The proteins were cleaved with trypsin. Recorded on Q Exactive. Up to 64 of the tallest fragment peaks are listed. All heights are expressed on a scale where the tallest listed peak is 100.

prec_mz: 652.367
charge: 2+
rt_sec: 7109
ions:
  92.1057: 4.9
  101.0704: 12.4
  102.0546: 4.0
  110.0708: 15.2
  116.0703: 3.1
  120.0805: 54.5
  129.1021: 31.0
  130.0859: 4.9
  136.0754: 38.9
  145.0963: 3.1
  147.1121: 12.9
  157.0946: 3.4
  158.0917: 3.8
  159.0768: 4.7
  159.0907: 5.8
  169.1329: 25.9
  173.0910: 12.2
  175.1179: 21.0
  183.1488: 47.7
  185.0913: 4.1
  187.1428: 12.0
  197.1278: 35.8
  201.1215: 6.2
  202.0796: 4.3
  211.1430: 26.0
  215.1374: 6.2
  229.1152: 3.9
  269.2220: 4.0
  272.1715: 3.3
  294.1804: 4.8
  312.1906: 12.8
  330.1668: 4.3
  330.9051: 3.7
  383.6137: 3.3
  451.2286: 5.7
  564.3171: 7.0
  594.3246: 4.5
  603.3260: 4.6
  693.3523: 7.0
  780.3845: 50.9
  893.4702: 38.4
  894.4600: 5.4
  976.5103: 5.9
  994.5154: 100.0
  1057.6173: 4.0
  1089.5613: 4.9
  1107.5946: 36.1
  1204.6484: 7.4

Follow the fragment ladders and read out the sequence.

The precursor ion at m/z 652.367 carries charge 2+, so its neutral mass is 1302.719 Da.

We read the y series from the C-terminus, starting from water plus a proton (19.018):
y1 175.1179: +156.1001 = R
y3 451.2286: +276.1107 = perhaps E + F (order unknown)
y4 564.3171: +113.0885 = L/I
y5 693.3523: +129.0352 = E
y6 780.3845: +87.0322 = S
y7 893.4702: +113.0857 = L/I
y8 994.5154: +101.0452 = T
y9 1107.5946: +113.0792 = L/I
y10 1204.6484: +97.0538 = P
From the final y ion to the whole peptide (MH+): 99.08 = V

Partial sequence: VPLTLSEL[276.1107 Da]R. L = Leu or Ile.

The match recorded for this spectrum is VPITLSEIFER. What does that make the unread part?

FE accounts for the 276.1107 gap (calc. 276.111).
The whole peptide comes to 1302.718 Da, against 1302.719 measured.

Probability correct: 99%
Ion assignments:
- 102.0546: immonium E
- 120.0805: immonium F
- 158.0917: y1-NH3
- 169.1329: a2
- 175.1179: y1
- 183.1488: int(PI-CO)
- 187.1428: int(IT-CO)
- 197.1278: b2
- 201.1215: int(LS)
- 211.1430: int(PI)
- 215.1374: int(IT)
- 294.1804: int(PIT-H2O)
- 312.1906: int(PIT)
- 330.1668: int(LSE)
- 451.2286: y3
- 564.3171: y4
- 693.3523: y5
- 780.3845: y6
- 893.4702: y7
- 976.5103: y8-H2O
- 994.5154: y8
- 1107.5946: y9
- 1204.6484: y10